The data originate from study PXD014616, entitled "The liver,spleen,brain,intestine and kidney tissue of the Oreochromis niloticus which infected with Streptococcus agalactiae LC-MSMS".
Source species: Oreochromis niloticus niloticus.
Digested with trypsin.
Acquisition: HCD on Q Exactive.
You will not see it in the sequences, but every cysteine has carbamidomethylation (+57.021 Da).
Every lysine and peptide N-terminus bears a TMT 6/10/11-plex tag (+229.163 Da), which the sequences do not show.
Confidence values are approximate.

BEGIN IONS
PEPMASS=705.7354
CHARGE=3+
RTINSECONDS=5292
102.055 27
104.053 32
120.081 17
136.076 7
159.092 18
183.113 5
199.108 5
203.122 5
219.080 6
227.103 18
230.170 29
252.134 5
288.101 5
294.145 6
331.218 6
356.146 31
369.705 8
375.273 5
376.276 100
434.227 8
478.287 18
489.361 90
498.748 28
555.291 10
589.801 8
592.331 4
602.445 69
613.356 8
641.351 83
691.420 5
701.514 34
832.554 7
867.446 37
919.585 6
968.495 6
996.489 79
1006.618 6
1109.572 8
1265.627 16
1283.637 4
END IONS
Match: TFYPEEISSMVLLK (0.99)
Error: +4.9 ppm
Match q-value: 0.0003
Source protein: Heat shock protein family A (Hsp70) member 8b (HSPA8, A0A669F0H8)
Taxon: Oreochromis niloticus
Observed mass: 2114.184 Da
Matched peaks: {"immonium E": 102.06, "immonium M": 104.05, "immonium F": 120.08, "immonium Y": 136.08, "internal PE-28": 199.11, "internal SM": 219.08, "internal PE": 227.10, "whole tag": 230.17, "b1": 331.22, "internal PEE": 356.15, "y1": 376.28, "b2": 478.29, "y2": 489.36, "y3": 602.45, "a3": 613.36, "b3": 641.35, "y4": 701.51, "y5": 832.55, "b5": 867.45, "y6": 919.59, "a6": 968.50, "b6": 996.49, "y7": 1006.62, "b7": 1109.57, "b9-18": 1265.63, "b9": 1283.64}